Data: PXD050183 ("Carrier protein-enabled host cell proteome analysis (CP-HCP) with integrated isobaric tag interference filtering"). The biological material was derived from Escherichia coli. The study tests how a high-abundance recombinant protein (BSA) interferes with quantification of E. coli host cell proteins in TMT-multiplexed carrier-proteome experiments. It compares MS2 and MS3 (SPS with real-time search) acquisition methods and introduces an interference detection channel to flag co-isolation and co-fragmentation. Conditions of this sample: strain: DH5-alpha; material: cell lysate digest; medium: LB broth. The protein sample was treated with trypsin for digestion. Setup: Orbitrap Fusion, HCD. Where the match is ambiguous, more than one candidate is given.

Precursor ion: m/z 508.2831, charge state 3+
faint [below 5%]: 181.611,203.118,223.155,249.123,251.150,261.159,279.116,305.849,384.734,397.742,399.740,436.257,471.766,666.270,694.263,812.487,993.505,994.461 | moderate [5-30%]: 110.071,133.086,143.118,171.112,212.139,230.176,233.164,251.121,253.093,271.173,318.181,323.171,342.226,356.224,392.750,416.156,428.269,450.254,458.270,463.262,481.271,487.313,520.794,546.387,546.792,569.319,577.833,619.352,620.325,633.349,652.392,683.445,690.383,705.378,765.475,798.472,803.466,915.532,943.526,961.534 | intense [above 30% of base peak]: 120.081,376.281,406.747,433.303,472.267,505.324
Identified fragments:
m/z 376.281: y1 +K(+229.16)
m/z 433.303: y2 +G
m/z 546.387: y3 +L
m/z 683.445: y4 +H
m/z 342.226: y4^2
m/z 798.472: y5 +D
m/z 399.740: y5^2
m/z 961.534: y6 +Y
m/z 481.271: y6^2
m/z 546.792: y7^2 +M
m/z 620.325: y8^2 +F
m/z 705.378: y10^2 +GL
m/z 171.112: b2 +IG
m/z 943.526: y6-H2O
m/z 472.267: y6-H2O^2
m/z 143.118: a2
m/z 223.155: int HL-CO
m/z 233.164: int LF-CO
m/z 251.121: int FM-CO
m/z 251.150: int HL
m/z 253.093: int DH
m/z 261.159: int LF
m/z 279.116: int FM
m/z 318.181: int GLF
m/z 416.156: int YDH
m/z 110.071: immonium H
m/z 120.081: immonium F
Candidate: IGLFMYDHLGK(+229.16), very high
Modified residues: a TMT 6/10/11-plex tag on K11
Chemical formula: C69[13C]4H112N15[15N]O17S
Calculated monoisotopic mass: 1521.8217 Da
Error: +3.8 ppm
Intensity explained: 53%
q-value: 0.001
Order not shown by the fragments: none